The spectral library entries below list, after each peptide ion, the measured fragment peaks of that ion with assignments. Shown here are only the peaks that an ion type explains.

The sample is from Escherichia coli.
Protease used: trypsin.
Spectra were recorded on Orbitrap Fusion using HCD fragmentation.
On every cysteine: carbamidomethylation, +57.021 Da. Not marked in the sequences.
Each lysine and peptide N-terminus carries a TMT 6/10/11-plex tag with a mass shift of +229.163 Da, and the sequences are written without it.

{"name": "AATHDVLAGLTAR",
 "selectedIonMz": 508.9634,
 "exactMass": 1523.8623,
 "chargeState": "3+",
 "ions": {"110.071": [11, "imm(H)"],"158.092": [1, "y1-NH3"],"175.119": [5, "y1"],"229.129": [2, "y2-NH3"],"242.149": [2, "int(LAG)"],"253.093": [3, "int(HD)"],"296.676": [3, "b4-H2O++"],"301.213": [2, "b1"],"305.682": [17, "b4++"],"330.177": [3, "y3-NH3"],"343.197": [1, "int(AGLT)"],"347.203": [1, "y3"],"354.190": [2, "b5-H2O++"],"363.195": [100, "b5++"],"372.250": [6, "b2"],"412.729": [12, "b6++"],"445.303": [2, "a3"],"455.287": [4, "b3-H2O"],"460.287": [1, "y4"],"469.271": [1, "b7++"],"473.297": [19, "b3"],"517.308": [11, "y5"],"588.345": [22, "y6"],"610.356": [1, "b4"],"701.429": [19, "y7"],"725.382": [4, "b5"],"800.497": [8, "y8"],"915.523": [6, "y9"]}}
Reliability: 0.99

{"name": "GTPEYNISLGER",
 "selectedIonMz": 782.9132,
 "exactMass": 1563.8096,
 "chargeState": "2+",
 "ions": {"136.075": [24, "imm(Y)"],"158.092": [18, "y1-NH3"],"175.119": [96, "y1"],"344.156": [23, "y3-NH3"],"360.250": [54, "a2"],"388.245": [74, "b2"],"474.268": [13, "y4"],"504.209": [17, "int(PEYN)"],"561.298": [24, "y5"],"614.340": [40, "b4"],"773.908": [53, "precursor-H2O++"],"777.404": [22, "b5"],"788.425": [17, "y7"],"891.445": [65, "b6"],"951.486": [53, "y8"],"1004.529": [22, "b7"],"1080.532": [16, "y9"],"1091.561": [25, "b8"],"1177.583": [100, "y10"],"1278.629": [15, "y11"]}}
Reliability: 0.99

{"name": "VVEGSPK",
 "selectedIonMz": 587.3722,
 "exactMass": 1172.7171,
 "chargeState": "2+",
 "ions": {"301.249": [61, "a1"],"329.244": [94, "b1"],"376.281": [15, "y1"],"400.318": [10, "a2"],"428.313": [43, "b2"],"473.334": [100, "y2"],"529.360": [5, "a3"],"557.355": [45, "b3"],"560.367": [16, "y3"],"578.366": [19, "precursor-H2O++"],"614.376": [19, "b4"],"617.387": [53, "y4"],"673.413": [18, "a5"],"683.398": [5, "b5-H2O"],"701.408": [51, "b5"],"728.419": [11, "y5-H2O"],"746.430": [50, "y5"],"845.498": [85, "y6"]}}
Reliability: 0.99

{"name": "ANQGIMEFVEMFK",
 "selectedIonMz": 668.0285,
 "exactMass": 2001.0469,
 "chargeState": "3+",
 "ions": {"120.080": [53, "imm(F)"],"201.123": [6, "int(VE-CO)"],"219.149": [10, "int(FV-CO)"],"229.118": [7, "int(VE)"],"233.095": [7, "int(ME-CO)"],"247.144": [5, "int(FV)"],"261.090": [33, "int(ME)"],"301.213": [4, "b1"],"376.281": [87, "y1"],"408.158": [4, "int(MEF)"],"415.256": [6, "b2"],"523.350": [82, "y2"],"543.314": [9, "b3"],"600.336": [61, "b4"],"654.390": [46, "y3"],"685.424": [18, "a5"],"713.419": [100, "b5"],"765.421": [11, "y4-H2O"],"783.432": [56, "y4"],"844.459": [37, "b6"],"882.500": [19, "y5"],"945.507": [9, "a7"],"973.501": [89, "b7"],"1029.568": [6, "y6"],"1092.574": [7, "a8"],"1120.569": [30, "b8"],"1219.637": [4, "b9"]}}
Reliability: 0.99

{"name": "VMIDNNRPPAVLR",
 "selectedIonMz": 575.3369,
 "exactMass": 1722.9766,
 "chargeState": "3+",
 "ions": {"158.092": [11, "y1-NH3"],"175.119": [57, "y1"],"271.177": [9, "y2-NH3"],"326.711": [16, "y6++"],"329.245": [25, "b1"],"460.286": [32, "b2"],"510.291": [9, "y9-NH3++"],"518.804": [97, "y9++"],"536.796": [35, "b7++"],"555.361": [26, "y5"],"569.663": [8, "precursor-NH3+++"],"573.370": [20, "b3"],"635.388": [9, "y6-NH3"],"652.414": [100, "y6"],"669.367": [45, "b10++"],"688.396": [56, "b4"],"698.380": [22, "y12++"],"718.901": [45, "b11++"],"775.438": [15, "b12++"],"802.439": [11, "b5"],"916.483": [8, "b6"]}}
Reliability: 0.99